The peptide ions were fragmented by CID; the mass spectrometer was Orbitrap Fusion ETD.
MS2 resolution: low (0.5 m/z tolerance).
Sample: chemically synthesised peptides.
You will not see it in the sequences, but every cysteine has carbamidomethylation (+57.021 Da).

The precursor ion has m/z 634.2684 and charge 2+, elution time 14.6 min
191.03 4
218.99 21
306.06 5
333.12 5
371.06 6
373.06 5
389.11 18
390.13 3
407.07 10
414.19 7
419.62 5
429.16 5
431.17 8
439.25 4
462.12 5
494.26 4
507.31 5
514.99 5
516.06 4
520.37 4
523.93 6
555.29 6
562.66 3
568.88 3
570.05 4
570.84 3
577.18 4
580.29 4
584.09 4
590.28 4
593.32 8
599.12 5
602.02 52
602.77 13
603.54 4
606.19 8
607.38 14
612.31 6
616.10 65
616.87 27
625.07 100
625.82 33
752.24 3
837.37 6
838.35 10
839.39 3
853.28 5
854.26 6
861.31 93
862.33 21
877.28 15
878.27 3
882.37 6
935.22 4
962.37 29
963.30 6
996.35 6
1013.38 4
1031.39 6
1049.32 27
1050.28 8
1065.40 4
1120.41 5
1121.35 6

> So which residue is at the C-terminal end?
Lysine (K)

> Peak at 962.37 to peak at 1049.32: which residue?
Gap of 86.95 observed, consistent with residue mass 87.03 for serine (S).

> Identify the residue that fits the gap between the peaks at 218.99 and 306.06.
Peak-to-peak difference 87.07; matches serine (S), residue mass 87.03.

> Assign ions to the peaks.
mz,ion
625.07,parent-H2O(2+)
861.31,y8
962.37,y9
1049.32,y10
862.33,y8 isotope
218.99,b2
389.11,b4-H2O
407.07,b4
1050.28,y10 isotope
431.17,y8(2+)
1031.39,y10-H2O
963.30,y9 isotope
1121.35,b11
306.06,b3
1120.41,y11
333.12,y3
462.12,y4
191.03,a2
935.22,b9
390.13,b4-H2O isotope

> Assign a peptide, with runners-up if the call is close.
M[+15.9949]ASTPMGNEGEK
Chance of being right: 99%
Next best: none